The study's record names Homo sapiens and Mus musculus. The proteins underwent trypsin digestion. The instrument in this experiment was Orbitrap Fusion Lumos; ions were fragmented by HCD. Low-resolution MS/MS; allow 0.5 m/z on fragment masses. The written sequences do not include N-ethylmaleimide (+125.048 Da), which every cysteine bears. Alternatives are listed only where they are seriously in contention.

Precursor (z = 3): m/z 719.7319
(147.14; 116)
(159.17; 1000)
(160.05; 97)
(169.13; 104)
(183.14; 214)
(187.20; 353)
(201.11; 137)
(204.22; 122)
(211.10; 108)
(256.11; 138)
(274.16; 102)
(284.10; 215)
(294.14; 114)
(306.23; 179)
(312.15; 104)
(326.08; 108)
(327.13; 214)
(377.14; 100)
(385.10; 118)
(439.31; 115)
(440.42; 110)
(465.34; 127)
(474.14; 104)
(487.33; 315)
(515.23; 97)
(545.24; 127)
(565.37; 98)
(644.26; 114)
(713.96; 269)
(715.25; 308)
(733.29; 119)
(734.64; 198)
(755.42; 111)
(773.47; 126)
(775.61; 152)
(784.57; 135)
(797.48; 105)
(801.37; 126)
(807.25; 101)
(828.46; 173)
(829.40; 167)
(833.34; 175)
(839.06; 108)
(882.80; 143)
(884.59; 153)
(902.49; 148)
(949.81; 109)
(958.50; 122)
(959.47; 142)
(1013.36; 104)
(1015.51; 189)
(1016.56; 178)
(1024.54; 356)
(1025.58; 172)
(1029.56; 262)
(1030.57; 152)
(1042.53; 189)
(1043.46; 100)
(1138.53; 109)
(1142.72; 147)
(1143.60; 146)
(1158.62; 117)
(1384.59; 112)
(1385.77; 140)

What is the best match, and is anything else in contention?
* KLESSVEELISDHLLAVFK	99%

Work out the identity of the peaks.
713.96 precursor-H2O+++; 1029.56 y9; 734.64 b13++; 1015.51 b9; 1030.57 y9 13C; 902.49 b8; 1142.72 y10; 545.24 b5; 773.47 b7; 958.50 y17++; 147.14 y1; 294.14 y2; 644.26 b6; 755.42 b7-H2O; 807.25 y14++; 515.23 y9++

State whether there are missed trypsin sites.
The missed-cleavage count is 1, with no cut after K1.